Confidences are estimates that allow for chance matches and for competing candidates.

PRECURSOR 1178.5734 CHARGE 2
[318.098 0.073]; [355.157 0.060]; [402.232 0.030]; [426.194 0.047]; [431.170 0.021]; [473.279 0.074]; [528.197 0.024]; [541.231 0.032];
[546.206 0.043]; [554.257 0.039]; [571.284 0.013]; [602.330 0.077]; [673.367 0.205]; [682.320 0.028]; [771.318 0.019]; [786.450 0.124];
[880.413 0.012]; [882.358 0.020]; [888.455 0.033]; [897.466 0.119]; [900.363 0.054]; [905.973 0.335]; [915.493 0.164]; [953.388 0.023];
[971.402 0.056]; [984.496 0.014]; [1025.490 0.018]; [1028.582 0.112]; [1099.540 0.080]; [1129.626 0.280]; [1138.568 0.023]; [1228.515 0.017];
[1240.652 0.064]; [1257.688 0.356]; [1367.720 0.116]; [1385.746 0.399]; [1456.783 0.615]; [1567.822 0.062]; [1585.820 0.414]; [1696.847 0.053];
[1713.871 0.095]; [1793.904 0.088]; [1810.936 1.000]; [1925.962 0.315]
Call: N[Deamidated]SDIDPQEAQQTLEIAEANLR
Match probability: 98%
Formula: C97H158N28O40; Precursor mass error: +5.6 ppm; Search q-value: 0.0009; Organism: Arabidopsis thaliana; Observed mass: 2355.132 Da; Stretches of unproven order: N1-D3, E17-R21
Interpreted peaks: b3 at 318.098, b5-H2O at 528.197, b5 at 546.206, int. PQEAQ at 554.257, y5 at 602.330, y6 at 673.367, int. PQEAQQ at 682.320, b7 at 771.318, y7 at 786.450, b8-H2O at 882.358, b8 at 900.363, y16 2+ at 905.973, y8 at 915.493, b9-H2O at 953.388, b9 at 971.402, y9 at 1028.582, y10 at 1129.626, y11-NH3 at 1240.652, y11 at 1257.688, y12-H2O at 1367.720, y12 at 1385.746, y13 at 1456.783, y14-H2O at 1567.822, y14 at 1585.820, y15-NH3 at 1696.847, y15 at 1713.871, y16-NH3 at 1793.904, y16 at 1810.936, y17 at 1925.962

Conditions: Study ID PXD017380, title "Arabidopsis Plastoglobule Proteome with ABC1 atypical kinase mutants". organism=Arabidopsis thaliana. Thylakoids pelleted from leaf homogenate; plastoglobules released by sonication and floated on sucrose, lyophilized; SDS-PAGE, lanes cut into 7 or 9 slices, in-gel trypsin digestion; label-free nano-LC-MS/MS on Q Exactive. Sample details: strain: Col-0; time: 2.5 weeks growth; medium: soil, 16 hour photoperiod. Cleavage enzyme: trypsin. Instrument used: Q Exactive.